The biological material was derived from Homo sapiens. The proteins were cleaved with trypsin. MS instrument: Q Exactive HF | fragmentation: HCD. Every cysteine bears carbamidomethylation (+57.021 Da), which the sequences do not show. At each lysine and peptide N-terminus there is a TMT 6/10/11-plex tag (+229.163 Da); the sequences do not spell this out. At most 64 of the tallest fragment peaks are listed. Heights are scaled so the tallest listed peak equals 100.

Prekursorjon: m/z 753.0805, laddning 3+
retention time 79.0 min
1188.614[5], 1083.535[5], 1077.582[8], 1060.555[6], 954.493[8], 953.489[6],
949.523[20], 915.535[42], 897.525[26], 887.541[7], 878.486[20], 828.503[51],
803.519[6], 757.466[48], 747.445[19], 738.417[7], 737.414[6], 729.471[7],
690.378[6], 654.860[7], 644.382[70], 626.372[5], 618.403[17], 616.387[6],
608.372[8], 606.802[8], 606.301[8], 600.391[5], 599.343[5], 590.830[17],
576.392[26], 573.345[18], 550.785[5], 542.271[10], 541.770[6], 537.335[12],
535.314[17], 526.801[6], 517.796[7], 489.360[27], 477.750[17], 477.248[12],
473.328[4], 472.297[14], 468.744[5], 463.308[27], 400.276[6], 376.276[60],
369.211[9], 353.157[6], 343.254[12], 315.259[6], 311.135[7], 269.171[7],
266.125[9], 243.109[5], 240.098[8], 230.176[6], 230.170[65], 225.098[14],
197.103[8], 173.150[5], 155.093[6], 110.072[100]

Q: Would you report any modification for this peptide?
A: No modification to report.

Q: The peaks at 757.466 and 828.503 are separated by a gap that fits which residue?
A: Gap of 71.037 observed, consistent with residue mass 71.037 for alanine (A).

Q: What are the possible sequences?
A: LETAIASHQQAMEELK
Estimated probability: 99%

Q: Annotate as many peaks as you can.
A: {"imm. H": 110.072, "b4": 644.382, "cleaved tag": 230.170, "y1": 376.276, "b6": 828.503, "b5": 757.466, "b7": 915.535, "y2": 489.360, "b7-18": 897.525, "y6": 949.523, "y5": 878.486, "y4": 747.445, "b3": 573.345, "y3": 618.403, "b9^2": 590.830, "b2": 472.297, "SH internal": 225.098, "b1": 343.254, "HQ internal": 266.125, "y7": 1077.582, "SH-28 internal": 197.103, "a7": 887.541, "a5": 729.471, "b10^2": 654.860, "b8-18^2": 517.796, "y7-17": 1060.555, "a4": 616.387, "b11^2": 690.378, "b8^2": 526.801, "a1": 315.259, "SHQ internal": 353.157, "y3-18": 600.391, "b4-18": 626.372, "y8-17": 1188.614}

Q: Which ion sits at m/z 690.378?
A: For m/z 690.378, the assignment is b11^2: the first 11 residues (LETAIASHQQA), charge 2+.

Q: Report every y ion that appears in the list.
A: y1, y2, y3, y4, y5, y6 and y7.